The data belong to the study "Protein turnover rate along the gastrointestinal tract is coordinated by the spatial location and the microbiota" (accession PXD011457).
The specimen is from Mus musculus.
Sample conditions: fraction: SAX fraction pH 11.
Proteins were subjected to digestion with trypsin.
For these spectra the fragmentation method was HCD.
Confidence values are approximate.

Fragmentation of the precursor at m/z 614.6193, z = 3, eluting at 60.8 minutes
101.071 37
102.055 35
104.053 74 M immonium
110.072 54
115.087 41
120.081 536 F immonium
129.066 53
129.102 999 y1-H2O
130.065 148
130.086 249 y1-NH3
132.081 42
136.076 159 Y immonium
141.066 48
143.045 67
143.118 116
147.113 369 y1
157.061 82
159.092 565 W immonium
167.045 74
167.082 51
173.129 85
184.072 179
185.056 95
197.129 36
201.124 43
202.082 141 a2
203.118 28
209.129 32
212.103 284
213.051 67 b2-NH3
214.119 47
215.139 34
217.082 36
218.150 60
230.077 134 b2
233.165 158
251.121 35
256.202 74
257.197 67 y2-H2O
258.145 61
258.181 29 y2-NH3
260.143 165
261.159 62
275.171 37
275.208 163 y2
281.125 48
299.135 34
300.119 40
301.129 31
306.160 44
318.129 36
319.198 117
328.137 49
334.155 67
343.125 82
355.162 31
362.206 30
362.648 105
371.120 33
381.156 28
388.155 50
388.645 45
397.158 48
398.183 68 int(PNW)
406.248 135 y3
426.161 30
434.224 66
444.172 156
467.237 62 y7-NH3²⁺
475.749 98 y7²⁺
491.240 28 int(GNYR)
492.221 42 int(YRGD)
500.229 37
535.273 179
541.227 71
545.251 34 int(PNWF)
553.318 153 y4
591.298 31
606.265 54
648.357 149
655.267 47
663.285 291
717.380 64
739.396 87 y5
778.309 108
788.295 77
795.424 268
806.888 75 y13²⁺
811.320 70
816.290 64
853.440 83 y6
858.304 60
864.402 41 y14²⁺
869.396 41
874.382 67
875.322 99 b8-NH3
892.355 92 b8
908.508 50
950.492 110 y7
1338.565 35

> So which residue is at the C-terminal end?
K = lysine.

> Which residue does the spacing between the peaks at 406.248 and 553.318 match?
With a residue mass of 147.068, phenylalanine (F) matches the gap of 147.070.

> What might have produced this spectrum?
NDGNYRGDPNWFMKK [confident, 99%]

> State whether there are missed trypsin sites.
The sequence shows 2: after R6 and K14.

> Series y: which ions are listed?
y1, y2, y3, y4, y5, y6, y7, y13 and y14.